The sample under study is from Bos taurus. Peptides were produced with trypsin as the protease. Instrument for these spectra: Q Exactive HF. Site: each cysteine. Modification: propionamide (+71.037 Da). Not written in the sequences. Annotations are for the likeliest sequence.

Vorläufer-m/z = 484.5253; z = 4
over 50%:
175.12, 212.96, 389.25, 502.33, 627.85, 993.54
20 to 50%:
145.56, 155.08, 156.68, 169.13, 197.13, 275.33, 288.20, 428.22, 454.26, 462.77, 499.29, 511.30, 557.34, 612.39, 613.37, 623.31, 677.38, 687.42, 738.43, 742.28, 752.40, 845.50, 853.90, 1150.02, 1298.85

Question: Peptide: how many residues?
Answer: 19 amino acid residues.

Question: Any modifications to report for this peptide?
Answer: Negative.

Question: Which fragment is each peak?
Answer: {"y_1": 175.12, "y_2": 288.20, "y_3": 389.25, "y_4": 502.33, "y_6": 687.42, "y_8": 845.50, "b_4": 499.29, "b_7": 738.43, "b_10": 993.54, "y_5-H2O": 612.39, "y_5-NH3": 613.37, "y_9-H2O^2": 462.77, "int(PG)": 155.08}

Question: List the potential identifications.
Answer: LQTRPAAPSAPGTGQLTLR - very high, 99%

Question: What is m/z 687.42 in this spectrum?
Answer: At m/z 687.42: y_6, corresponding to the last 6 residues (GQLTLR), charge 1+.

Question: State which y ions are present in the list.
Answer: y1, y2, y3, y4, y6 and y8.